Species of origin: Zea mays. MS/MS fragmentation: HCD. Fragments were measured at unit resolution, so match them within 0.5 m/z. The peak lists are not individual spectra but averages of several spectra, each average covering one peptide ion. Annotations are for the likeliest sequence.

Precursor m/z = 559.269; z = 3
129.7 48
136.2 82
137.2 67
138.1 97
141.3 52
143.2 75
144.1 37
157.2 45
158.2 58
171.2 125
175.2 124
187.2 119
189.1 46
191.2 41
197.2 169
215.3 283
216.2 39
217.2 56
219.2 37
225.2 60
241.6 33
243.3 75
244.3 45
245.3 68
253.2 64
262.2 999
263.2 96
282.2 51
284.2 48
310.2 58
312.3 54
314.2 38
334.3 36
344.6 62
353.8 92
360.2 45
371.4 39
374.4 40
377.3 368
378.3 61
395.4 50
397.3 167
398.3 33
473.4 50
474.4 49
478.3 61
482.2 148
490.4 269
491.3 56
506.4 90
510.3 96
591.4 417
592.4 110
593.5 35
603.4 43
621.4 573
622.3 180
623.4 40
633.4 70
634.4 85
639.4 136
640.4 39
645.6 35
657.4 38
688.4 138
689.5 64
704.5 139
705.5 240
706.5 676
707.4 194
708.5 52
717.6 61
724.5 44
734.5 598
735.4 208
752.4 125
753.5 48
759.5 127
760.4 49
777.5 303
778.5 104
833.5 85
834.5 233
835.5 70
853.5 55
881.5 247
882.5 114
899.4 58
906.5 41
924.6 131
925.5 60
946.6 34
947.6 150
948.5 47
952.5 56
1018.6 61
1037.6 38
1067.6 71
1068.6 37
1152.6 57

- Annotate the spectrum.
  157.2 y1-18, 158.2 y1-17, 175.2 y1, 215.3 a2, 225.2 b2-18, 243.3 b2, 262.2 y2, 312.3 b3-18, 353.8 y6^2+, 360.2 y3-17, 377.3 y3, 378.3 y3 isotope, 490.4 y4, 491.3 y4 isotope, 506.4 b5-18, 510.3 y9-18^2+ or y14-18^3+, 591.4 y5, 592.4 y5 isotope, 621.4 b6-18, 622.3 b6-18 isotope, 639.4 b6, 640.4 b6 isotope, 645.6 y11^2+, 688.4 y6-18, 706.5 y6, 707.4 y6 isotope, 717.6 y13^2+, 734.5 b7-18, 735.4 b7-18 isotope, 752.4 b7, 753.5 b7 isotope, 759.5 y7-18, 777.5 y7, 778.5 y7 isotope, 881.5 b8-18, 882.5 b8-18 isotope, 899.4 b8, 924.6 y8, 925.5 y8 isotope, 952.5 b9-18, 1037.6 y9, 1067.6 b10-18, 1068.6 b10-18 isotope, 1152.6 y10

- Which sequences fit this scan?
  ELSGHDIFADTLDSR (prob. 0.99)

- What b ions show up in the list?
  b2, b6, b7 and b8.

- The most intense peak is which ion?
  The identity of the m/z 262.2 peak is y2: the last 2 residues (SR), charge 1+.